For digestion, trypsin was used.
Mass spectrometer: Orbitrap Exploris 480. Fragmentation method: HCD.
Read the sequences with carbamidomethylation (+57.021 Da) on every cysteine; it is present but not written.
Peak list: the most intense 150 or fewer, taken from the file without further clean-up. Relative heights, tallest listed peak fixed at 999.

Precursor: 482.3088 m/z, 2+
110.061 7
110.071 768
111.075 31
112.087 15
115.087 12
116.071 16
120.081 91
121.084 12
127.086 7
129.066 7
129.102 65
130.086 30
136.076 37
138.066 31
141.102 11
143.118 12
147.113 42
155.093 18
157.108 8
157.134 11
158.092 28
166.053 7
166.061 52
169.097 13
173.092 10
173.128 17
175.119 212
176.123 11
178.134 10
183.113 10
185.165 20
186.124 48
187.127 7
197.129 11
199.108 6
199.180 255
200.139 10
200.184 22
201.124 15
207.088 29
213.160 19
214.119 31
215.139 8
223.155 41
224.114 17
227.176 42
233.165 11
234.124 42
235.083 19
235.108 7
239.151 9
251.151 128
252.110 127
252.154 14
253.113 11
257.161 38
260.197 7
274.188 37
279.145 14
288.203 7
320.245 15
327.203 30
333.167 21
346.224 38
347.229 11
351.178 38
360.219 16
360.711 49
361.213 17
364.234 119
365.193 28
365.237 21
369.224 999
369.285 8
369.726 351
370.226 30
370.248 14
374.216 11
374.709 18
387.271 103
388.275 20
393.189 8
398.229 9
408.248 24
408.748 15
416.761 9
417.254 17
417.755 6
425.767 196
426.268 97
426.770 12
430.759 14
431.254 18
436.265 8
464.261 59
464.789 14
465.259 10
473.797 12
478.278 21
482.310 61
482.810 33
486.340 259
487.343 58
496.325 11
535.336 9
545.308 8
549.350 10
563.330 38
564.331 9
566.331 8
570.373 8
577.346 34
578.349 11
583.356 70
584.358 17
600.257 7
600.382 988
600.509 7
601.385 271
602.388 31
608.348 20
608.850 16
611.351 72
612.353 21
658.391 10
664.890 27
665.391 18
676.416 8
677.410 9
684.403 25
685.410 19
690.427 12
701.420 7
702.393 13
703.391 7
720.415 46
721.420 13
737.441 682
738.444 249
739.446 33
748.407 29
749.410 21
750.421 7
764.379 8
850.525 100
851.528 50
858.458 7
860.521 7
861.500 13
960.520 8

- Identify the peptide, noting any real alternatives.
  ILHNVLVR (confidence 99%)

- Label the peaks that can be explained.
  y6++ at 369.224, y5 at 600.382, imm(H) at 110.071, y6 at 737.441, y6++ iso1 at 369.726, y5 iso1 at 601.385, y4 at 486.340, a2 at 199.180, y6 iso1 at 738.444, y1 at 175.119, y7++ at 425.767, internal LH at 251.151, internal HN at 252.110, b3 at 364.234, y3 at 387.271, y7 at 850.525, internal NVLV at 426.268, y5-NH3 at 583.356, prec++ at 482.310, internal LHNV at 464.261, y4 iso1 at 487.343, y7 iso1 at 851.528, y6-NH3++ at 360.711, internal NV-CO at 186.124, y6-NH3 at 720.415, b2 at 227.176, internal LH-CO at 223.155, internal HNV at 351.178, b3-H2O at 346.224, y2-NH3 at 257.161, y2 at 274.188, b5 at 577.346, prec++ iso1 at 482.810, y6 iso2 at 739.446, imm(H) iso1 at 111.075, internal NV at 214.119, y5 iso2 at 602.388, internal NVL at 327.203, y6++ iso2 at 370.226, y1-NH3 at 158.092, internal LHN at 365.193, a2 iso1 at 200.184, b3 iso1 at 365.237, b4 at 478.278, internal VL-CO at 185.165, y3 iso1 at 388.275, internal VL at 213.160, y5-NH3 iso1 at 584.358, y7-NH3++ at 417.254, internal HN-CO at 224.114, y6-NH3++ iso1 at 361.213, imm(R-NH3) at 112.087, internal LH iso1 at 252.154, y3-NH3 at 370.248, y6-NH3 iso1 at 721.420, prec-NH3++ at 473.797, b6 at 690.427, internal HN iso1 at 253.113, b3-H2O iso1 at 347.229, y1 iso1 at 176.123, b5 iso1 at 578.349, a5 at 549.350, y1-H2O at 157.108, internal NV-CO iso1 at 187.127, y7-NH3++ iso1 at 417.755

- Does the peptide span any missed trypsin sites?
  The peptide contains none.